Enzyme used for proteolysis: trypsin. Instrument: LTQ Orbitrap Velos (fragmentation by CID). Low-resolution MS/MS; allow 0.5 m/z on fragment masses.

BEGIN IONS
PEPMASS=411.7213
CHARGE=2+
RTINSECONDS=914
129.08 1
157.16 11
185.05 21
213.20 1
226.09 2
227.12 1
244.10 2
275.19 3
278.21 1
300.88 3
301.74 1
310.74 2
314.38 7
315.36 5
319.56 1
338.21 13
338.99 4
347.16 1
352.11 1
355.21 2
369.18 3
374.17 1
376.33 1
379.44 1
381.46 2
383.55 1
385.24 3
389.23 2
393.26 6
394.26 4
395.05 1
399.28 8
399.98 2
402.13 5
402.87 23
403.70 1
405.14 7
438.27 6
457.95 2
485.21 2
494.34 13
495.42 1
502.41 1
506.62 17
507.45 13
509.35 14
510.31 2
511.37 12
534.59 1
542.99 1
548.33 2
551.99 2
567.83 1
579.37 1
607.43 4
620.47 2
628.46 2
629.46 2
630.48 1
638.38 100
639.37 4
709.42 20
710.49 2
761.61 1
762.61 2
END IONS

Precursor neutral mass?
Taking the proton mass 1.00728 off the m/z and then multiplying by 2 gives 821.428 Da.

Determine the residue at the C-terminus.
Lysine, i.e. K.

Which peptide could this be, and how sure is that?
LAEAYGAK
Reliability: 0.99
Competing matches: none close

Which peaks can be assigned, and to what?
  275.19 y3
  438.27 y4
  509.35 y5
  638.38 y6
  709.42 y7
  355.21 y7²⁺
  185.05 b2
  385.24 b4
  157.16 a2
  402.87 precursor-H2O²⁺
  510.31 y5 M+1
  639.37 y6 M+1
  710.49 y7 M+1

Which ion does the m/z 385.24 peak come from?
The peak at m/z 385.24 is b4: the first 4 residues (LAEA), charge 1+.